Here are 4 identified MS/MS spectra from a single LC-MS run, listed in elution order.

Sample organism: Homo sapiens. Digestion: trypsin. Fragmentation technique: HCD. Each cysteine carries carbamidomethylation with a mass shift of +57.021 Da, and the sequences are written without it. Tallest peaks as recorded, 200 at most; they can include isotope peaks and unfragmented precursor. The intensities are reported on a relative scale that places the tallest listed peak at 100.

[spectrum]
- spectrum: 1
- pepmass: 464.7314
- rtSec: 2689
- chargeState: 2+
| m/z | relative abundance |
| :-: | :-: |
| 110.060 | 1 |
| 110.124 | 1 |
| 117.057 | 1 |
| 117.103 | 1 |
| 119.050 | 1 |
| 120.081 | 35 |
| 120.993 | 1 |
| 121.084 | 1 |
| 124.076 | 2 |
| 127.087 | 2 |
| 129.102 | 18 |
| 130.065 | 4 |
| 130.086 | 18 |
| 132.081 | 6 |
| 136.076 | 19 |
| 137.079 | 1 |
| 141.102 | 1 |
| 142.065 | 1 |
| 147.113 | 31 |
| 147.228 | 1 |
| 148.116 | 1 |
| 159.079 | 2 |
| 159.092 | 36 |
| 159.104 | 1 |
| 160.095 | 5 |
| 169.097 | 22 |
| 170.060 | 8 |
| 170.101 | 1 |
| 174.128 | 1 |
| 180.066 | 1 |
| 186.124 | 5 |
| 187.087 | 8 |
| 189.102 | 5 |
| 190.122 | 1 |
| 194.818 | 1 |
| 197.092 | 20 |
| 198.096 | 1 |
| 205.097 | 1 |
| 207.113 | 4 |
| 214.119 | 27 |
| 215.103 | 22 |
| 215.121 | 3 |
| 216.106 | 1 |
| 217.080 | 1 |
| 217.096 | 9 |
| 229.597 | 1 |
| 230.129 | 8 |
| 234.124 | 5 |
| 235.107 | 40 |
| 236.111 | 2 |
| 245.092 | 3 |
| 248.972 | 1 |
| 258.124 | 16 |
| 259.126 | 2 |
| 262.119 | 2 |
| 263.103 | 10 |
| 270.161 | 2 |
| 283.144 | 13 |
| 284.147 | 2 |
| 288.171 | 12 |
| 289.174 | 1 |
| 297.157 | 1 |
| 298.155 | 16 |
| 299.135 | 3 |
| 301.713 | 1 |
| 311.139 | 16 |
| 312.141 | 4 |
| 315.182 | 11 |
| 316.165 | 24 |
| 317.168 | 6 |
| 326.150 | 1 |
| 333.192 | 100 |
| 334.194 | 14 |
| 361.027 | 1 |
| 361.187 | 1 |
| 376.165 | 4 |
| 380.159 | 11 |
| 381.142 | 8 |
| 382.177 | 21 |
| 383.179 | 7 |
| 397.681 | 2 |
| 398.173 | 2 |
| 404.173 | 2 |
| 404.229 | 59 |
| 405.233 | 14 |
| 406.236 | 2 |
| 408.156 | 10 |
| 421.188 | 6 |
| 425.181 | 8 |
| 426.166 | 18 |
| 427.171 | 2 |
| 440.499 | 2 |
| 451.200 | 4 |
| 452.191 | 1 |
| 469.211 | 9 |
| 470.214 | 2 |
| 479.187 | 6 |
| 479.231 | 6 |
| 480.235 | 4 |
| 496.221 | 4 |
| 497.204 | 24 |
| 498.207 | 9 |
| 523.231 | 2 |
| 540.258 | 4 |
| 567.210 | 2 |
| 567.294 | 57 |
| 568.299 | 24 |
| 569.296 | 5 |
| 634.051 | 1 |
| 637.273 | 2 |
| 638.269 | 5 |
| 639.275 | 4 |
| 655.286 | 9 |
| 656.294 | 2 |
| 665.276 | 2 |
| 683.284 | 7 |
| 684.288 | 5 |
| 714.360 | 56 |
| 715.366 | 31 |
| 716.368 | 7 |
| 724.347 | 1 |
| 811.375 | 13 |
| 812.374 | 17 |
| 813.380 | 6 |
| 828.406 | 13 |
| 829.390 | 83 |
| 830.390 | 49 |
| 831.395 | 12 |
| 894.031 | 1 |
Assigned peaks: y1 = 147.113, y2 = 333.192, y3 = 404.229, y4 = 567.294, y5 = 714.360, y6 = 829.390, b2 = 215.103, y1-H2O = 129.102, y1-NH3 = 130.086, y2-H2O = 315.182, y2-NH3 = 316.165, b2-H2O = 197.092, YA-CO internal = 207.113, AW-CO internal = 230.129, YA internal = 235.107, AW internal = 258.124, N(deam)F internal = 263.103, FY-CO internal = 283.144, FY internal = 311.139, FYA internal = 382.177, YAW internal = 421.188, N(deam)FY internal = 426.166, N(deam)FYA internal = 497.204, F immonium = 120.081, Y immonium = 136.076, W immonium = 159.092, F immonium isotope = 121.084, Y immonium isotope = 137.079, y1 isotope = 148.116, W immonium isotope = 160.095, b2-H2O isotope = 198.096, b2 isotope = 216.106, YA internal isotope = 236.111, AW internal isotope = 259.126, FY-CO internal isotope = 284.147, FY internal isotope = 312.141, y2-NH3 isotope = 317.168, y2 isotope = 334.194, FYA internal isotope = 383.179, y3 isotope = 405.233, y3 2nd isotope = 406.236, N(deam)FY internal isotope = 427.171, N(deam)FYA internal isotope = 498.207, y4 isotope = 568.299, y5 isotope = 715.366, y5 2nd isotope = 716.368, y6 isotope = 830.390, y6 2nd isotope = 831.395
Call: VN(deam)FYAWK, confident
PTMs: deamidation on N2 | Order taken from the database: none

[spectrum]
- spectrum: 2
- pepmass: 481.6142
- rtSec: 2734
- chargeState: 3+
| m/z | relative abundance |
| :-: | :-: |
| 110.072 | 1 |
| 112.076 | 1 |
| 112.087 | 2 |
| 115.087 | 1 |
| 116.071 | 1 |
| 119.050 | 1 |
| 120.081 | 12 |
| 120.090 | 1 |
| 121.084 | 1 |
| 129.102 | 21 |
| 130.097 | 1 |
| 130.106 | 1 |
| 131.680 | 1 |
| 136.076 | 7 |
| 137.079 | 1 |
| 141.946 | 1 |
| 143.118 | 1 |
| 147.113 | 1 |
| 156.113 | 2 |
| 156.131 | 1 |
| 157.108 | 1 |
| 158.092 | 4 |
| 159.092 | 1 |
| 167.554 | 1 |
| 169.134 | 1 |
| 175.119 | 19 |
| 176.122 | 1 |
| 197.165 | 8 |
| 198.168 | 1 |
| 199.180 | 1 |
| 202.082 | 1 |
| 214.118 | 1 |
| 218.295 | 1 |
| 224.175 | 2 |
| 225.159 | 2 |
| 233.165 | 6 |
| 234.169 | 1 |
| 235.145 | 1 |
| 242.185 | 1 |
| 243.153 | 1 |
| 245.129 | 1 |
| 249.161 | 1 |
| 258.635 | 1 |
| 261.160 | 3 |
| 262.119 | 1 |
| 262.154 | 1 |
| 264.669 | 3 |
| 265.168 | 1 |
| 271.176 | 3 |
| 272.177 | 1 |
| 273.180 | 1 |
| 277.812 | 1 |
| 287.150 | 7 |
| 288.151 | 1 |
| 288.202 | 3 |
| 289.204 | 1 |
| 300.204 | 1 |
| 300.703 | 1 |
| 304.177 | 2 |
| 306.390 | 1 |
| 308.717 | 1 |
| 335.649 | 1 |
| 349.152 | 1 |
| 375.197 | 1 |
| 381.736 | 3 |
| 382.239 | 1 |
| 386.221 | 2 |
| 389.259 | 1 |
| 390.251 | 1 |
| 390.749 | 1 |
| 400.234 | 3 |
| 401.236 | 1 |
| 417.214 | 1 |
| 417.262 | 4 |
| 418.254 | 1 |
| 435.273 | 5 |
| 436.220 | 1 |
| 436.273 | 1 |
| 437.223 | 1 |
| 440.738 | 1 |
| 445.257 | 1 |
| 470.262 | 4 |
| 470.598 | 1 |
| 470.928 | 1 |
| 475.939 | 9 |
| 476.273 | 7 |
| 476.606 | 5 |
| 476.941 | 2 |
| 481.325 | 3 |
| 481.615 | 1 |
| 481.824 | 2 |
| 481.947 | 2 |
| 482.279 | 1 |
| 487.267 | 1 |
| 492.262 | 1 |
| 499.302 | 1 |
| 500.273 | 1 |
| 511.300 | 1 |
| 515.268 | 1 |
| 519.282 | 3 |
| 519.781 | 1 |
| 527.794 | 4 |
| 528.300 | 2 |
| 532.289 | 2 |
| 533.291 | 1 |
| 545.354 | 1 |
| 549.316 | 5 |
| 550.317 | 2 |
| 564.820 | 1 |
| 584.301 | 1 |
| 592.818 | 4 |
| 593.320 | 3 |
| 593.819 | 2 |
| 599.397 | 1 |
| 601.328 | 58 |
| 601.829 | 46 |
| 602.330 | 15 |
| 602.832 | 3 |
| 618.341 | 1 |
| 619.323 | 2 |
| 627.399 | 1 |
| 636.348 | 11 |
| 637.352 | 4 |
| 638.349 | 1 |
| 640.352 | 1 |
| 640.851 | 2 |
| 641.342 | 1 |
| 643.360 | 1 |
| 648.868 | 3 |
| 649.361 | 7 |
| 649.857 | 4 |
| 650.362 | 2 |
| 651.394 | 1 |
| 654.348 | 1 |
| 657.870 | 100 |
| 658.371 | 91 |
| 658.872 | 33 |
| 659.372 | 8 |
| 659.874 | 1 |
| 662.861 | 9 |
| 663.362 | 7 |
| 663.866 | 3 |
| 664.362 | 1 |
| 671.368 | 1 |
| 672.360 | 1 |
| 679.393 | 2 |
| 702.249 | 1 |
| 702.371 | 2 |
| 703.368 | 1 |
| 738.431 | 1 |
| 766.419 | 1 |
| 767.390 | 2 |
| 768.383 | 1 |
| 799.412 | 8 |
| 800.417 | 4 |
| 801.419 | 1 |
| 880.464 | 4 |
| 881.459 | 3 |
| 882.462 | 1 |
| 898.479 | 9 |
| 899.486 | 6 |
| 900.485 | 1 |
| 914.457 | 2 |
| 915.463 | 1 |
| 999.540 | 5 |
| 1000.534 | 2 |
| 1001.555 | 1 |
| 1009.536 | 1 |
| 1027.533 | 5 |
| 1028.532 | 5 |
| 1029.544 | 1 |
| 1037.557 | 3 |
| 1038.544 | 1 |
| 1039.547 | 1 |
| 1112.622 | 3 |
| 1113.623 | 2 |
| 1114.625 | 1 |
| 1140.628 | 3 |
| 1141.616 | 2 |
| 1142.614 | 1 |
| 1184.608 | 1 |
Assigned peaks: y1 = 175.119, y2 = 288.202, y3 = 435.273, y4 = 549.316, y5 = 636.348, y6 = 799.412, y7 = 898.479, y8++ = 527.794, y9++ = 601.328, y10++ = 657.870, b2 = 242.185, b3 = 389.259, b4 = 545.354, y1-H2O = 157.108, y1-NH3 = 158.092, y2-NH3 = 271.176, y3-H2O = 417.262, y4-NH3 = 532.289, y5-H2O = 618.341, y5-NH3 = 619.323, y7-H2O = 880.464, y7-H2O++ = 440.738, y8-NH3 = 1037.557, y8-NH3++ = 519.282, y9-NH3++ = 592.818, y10-H2O++ = 648.868, y10-NH3++ = 649.361, b2-H2O = 224.175, b2-NH3 = 225.159, b4-NH3++ = 264.669, b5-NH3 = 627.399, precursor-NH3+++ = 475.939, precursor+++ = 481.615, SN internal = 202.082, LF-CO internal = 233.165, LF internal = 261.160, NF internal = 262.119, FR internal = 304.177, SNF internal = 349.152, R-NH3 immonium = 112.087, F immonium = 120.081, Y immonium = 136.076, F immonium isotope = 121.084, Y immonium isotope = 137.079, y1 isotope = 176.122, LF-CO internal isotope = 234.169, b4-NH3++ isotope = 265.168, y2-NH3 isotope = 272.177, y2 isotope = 289.204, y3 isotope = 436.273, precursor-NH3+++ isotope = 476.273, precursor-NH3+++ 2nd isotope = 476.606, precursor-NH3+++ 3rd isotope = 476.941, y8-NH3++ isotope = 519.781, y8++ isotope = 528.300, y4-NH3 isotope = 533.291, y4 isotope = 550.317, y9-NH3++ isotope = 593.320, y9-NH3++ 2nd isotope = 593.819, y9++ isotope = 601.829, y9++ 2nd isotope = 602.330, y9++ 3rd isotope = 602.832, y5 isotope = 637.352, y10-NH3++ isotope = 649.857, y10-NH3++ 2nd isotope = 650.362, y10++ isotope = 658.371, y10++ 2nd isotope = 658.872, y10++ 3rd isotope = 659.372, y6 isotope = 800.417, y6 2nd isotope = 801.419, y7 isotope = 899.486, y7 2nd isotope = 900.485
Call: KLFRVYSNFLR, confident
PTMs: none | Order taken from the database: none

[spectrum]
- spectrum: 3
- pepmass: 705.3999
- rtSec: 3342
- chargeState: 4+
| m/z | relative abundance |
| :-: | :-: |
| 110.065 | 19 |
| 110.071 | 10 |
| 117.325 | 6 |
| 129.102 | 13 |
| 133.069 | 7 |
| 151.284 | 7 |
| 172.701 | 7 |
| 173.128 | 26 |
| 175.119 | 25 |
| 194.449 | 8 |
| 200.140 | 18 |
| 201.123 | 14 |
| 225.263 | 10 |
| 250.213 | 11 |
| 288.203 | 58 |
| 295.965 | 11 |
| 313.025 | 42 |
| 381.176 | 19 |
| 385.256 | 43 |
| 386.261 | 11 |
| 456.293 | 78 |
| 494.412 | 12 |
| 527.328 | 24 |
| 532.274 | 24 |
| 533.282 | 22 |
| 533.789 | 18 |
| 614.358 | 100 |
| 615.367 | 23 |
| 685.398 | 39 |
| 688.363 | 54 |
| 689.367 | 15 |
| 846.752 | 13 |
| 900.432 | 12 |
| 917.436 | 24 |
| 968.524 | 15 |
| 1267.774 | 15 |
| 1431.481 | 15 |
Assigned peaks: y1 = 175.119, y2 = 288.203, y3 = 385.256, y4 = 456.293, y5 = 527.328, y6 = 614.358, y7 = 685.398, y10 = 968.524, b2 = 201.123, a2 = 173.128, PPDA internal = 381.176, y3 isotope = 386.261, y6 isotope = 615.367
Call: SLTTLLRALGAQKEAISPPDAASAAPLR, fairly confident
PTMs: none | Order taken from the database: S1-L2, T3-P18, P19-A21

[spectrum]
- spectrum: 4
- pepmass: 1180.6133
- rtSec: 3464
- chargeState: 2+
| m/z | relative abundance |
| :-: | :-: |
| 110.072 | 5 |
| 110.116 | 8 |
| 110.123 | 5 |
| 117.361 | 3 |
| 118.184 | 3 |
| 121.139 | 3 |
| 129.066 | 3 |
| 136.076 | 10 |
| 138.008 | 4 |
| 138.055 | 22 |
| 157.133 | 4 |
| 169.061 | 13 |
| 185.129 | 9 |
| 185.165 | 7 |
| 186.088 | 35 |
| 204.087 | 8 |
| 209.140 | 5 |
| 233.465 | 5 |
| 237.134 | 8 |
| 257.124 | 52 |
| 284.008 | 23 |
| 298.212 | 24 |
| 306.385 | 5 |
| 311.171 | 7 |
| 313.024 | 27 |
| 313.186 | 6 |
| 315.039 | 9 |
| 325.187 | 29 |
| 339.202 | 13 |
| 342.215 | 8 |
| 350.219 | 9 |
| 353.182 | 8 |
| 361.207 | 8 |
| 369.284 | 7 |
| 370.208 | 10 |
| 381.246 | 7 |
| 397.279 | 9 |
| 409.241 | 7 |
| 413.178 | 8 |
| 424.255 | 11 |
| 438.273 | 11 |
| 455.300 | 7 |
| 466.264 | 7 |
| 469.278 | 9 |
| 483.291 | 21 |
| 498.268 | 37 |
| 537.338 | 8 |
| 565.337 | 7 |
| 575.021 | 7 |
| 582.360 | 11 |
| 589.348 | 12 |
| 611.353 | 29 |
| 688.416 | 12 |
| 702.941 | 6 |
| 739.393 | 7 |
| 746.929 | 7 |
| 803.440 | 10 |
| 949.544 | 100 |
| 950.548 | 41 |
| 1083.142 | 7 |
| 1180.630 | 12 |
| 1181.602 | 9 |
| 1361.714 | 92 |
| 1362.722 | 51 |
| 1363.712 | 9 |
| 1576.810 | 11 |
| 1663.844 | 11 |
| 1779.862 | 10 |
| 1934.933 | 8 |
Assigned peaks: y3 = 361.207, y4 = 498.268, y5 = 611.353, y8 = 949.544, y11 = 1361.714, y13 = 1576.810, y14 = 1663.844, b2 = 186.088, b3 = 257.124, b4 = 370.208, b5 = 483.291, b6 = 582.360, b2-NH3 = 169.061, b4-NH3 = 353.182, b5-NH3 = 466.264, b6-NH3 = 565.337, a4 = 342.215, a5 = 455.300, AL-CO internal = 157.133, AL internal = 185.129, HV-CO internal = 209.140, HV internal = 237.134, ALL internal = 298.212, QAL internal = 313.186, PLQ internal = 339.202, LHV internal = 350.219, ALLV internal = 397.279, PWE internal = 413.178, PLQLH internal = 589.348, PLQLHV internal = 688.416, H immonium = 110.072, y8 isotope = 950.548, y11 isotope = 1362.722
Call: GQALLVN(deam)SSQPWEPLQLHVDK, fairly confident
PTMs: deamidation on N7 | Order taken from the database: G1-Q2, S9-Q10, P11-E13, P14-Q16, V19-K21